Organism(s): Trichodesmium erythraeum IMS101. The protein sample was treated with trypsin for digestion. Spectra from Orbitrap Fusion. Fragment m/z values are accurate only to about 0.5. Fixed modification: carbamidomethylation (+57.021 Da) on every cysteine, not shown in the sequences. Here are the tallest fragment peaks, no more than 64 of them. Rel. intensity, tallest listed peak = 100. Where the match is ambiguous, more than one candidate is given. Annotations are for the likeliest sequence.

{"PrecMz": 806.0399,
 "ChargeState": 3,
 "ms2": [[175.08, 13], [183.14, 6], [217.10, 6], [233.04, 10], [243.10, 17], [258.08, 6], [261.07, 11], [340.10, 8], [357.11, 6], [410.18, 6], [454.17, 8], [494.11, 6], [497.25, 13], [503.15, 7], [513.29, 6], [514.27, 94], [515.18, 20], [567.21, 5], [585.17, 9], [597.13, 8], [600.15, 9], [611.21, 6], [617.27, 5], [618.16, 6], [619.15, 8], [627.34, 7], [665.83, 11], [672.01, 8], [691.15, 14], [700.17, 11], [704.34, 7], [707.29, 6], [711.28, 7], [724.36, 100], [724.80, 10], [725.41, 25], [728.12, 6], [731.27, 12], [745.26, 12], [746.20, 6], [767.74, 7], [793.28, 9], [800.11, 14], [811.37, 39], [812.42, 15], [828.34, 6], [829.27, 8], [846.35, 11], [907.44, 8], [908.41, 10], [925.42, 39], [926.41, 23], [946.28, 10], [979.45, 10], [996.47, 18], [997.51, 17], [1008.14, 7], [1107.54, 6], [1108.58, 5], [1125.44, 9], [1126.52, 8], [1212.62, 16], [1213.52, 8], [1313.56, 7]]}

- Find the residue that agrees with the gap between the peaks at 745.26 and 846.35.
  A gap of 101.09 fits threonine (T), residue mass 101.05.

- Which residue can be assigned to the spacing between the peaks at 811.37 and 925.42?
  Difference 114.05, in line with asparagine (N) (residue mass 114.04).

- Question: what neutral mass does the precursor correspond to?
  By the relation M = (m/z − 1.00728) × 3, M is 2415.098 Da.

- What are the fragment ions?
  y1 +R 175.08 | y4 +PLE 514.27 | y5 +I 627.34 | y6 +P 724.36 | y7 +S 811.37 | y8 +N 925.42 | y9 +A 996.47 | y10 +E 1125.44 | y11 +S 1212.62 | y12 +T 1313.56 | b2 +ME 261.07 | b4 +NQ 503.15 | b5 +N 617.27 | b6 +Q 745.26 | b7 +T 846.35 | b12 2+ 711.28 | y4-NH3 497.25 | y6-NH3 707.29 | y8-H2O 907.44 | y8-NH3 908.41 | y9-NH3 979.45 | y10-H2O 1107.54 | b2-H2O 243.10 | b3-H2O 357.11 | b5-NH3 600.15 | b7-H2O 828.34 | b7-NH3 829.27 | a2 233.04 | precursor-H2O 3+ 800.11 | y4 isotope 515.18 | y7 isotope 812.42 | y8 isotope 926.41 | y10 isotope 1126.52 | y11 isotope 1213.52

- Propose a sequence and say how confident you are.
  MENQNQTEQTSEANSPIPLER, probability 99%

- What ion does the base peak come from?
  Ion: y6. m/z: 724.36. Corresponds to the last 6 residues (PIPLER), charge 1+.

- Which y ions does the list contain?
  y1, y4, y5, y6, y7, y8, y9, y10, y11 and y12.

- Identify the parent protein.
  dTDP-6-deoxy-L-hexose 3-O-methyltransferase (Tery_3108, Q10ZT3), residues 1 to 21.

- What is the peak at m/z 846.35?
  The signal at m/z 846.35 is annotated b7: the first 7 residues (MENQNQT), charge 1+.